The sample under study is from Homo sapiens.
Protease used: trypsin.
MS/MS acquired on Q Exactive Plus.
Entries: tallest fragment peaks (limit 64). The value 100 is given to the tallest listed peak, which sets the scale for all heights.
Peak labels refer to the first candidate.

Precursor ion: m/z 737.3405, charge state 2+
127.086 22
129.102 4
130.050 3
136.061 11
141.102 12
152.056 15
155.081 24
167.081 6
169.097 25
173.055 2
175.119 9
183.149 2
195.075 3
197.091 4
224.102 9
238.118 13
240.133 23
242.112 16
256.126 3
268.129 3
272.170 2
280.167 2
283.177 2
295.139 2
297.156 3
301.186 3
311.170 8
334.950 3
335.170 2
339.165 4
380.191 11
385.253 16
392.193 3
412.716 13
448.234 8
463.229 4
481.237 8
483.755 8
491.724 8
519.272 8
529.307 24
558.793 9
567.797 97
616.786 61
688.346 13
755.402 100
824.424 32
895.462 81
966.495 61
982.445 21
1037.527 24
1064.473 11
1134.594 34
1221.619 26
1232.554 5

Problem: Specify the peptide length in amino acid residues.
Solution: Its length is 15 residues.

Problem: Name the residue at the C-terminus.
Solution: Arginine (R)

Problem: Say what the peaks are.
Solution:
127.086 a(2)
141.102 internal PA-CO
155.081 b(2)
169.097 internal PA
175.119 y(1)
224.102 b(3)-H2O
238.118 internal SPA-H2O
240.133 internal PAA
242.112 b(3)
256.126 internal SPA
311.170 a(4)
339.165 b(4)
385.253 y(3)
392.193 b(5)-H2O
412.716 y(8)-H3PO4²⁺
448.234 y(9)-H3PO4²⁺
463.229 b(6)-H2O
481.237 b(6)
483.755 y(10)-H3PO4²⁺
519.272 y(11)-H3PO4²⁺
529.307 y(5)
567.797 y(12)-H3PO4²⁺
616.786 y(12)²⁺
688.346 parent-H3PO4²⁺
755.402 y(7)
824.424 y(8)-H3PO4
895.462 y(9)-H3PO4
966.495 y(10)-H3PO4
1037.527 y(11)-H3PO4
1064.473 y(10)
1134.594 y(12)-H3PO4
1221.619 y(13)-H3PO4
1232.554 y(12)

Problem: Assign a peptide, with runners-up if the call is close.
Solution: GPSPAAAS[Phospho]PEGSPLR (prob. 99%)